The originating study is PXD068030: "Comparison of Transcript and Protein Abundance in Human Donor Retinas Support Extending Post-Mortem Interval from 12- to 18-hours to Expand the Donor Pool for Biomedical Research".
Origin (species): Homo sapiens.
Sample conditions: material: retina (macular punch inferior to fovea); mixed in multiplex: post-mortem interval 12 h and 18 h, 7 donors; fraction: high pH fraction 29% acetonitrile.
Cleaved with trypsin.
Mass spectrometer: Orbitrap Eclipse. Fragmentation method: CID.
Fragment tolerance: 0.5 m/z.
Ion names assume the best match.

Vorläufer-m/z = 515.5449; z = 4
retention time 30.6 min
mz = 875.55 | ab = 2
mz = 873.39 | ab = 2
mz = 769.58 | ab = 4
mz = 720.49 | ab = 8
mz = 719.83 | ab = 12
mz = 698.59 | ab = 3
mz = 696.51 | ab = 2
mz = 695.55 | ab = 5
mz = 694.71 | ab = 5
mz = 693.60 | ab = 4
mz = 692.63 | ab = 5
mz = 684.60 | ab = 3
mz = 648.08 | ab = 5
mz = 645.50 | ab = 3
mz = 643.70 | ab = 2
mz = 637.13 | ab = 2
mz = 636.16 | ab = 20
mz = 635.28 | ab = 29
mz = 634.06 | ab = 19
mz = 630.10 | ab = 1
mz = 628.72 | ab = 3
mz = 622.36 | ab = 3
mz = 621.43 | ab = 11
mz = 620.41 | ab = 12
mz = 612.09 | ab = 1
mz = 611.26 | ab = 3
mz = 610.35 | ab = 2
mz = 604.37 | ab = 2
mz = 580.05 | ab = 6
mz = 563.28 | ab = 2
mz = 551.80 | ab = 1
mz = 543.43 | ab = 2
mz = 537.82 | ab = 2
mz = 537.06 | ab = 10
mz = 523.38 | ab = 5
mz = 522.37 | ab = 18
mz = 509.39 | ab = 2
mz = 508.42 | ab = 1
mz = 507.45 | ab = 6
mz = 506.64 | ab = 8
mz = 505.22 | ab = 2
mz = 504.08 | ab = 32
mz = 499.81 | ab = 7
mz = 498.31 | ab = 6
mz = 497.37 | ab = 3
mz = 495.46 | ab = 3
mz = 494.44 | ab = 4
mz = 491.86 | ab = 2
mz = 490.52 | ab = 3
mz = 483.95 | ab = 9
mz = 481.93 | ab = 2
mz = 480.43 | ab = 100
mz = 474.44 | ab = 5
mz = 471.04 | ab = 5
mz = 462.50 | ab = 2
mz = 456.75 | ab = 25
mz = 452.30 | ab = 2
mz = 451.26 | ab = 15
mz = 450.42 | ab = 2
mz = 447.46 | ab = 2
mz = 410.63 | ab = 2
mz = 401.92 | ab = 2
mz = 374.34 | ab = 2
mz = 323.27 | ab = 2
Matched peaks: y1 +K(tmtpro) = 451.26 | y2 +A = 522.37 | y9++ = 648.08 | y10++ +T = 698.59 | b9++ = 620.41 | b10++ +Q = 684.60 | b10+++ = 456.75 | b11++ +A = 719.83 | b11+++ = 480.43 | b12++ +V = 769.58 | b13+++ +A = 537.06 | y1 M+1 = 452.30 | y2 M+1 = 523.38
Ranking: {"(tmtpro)-GSNTTSHLHQAVAK(tmtpro)": 0.99}
PTMs: a TMTpro tag on the N-terminus and a TMTpro tag on K14
Error: +1.8 ppm
Intensity explained: 45%
Cleavages seen: 7 of 13
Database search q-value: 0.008
Protein: Cytochrome b-c1 complex subunit 2, mitochondrial (UQCRC2, P22695)
Residues: 302-315
Organism: Homo sapiens
Measured neutral mass: 2058.150 Da
Order taken from the database: G1-T4, S6-H9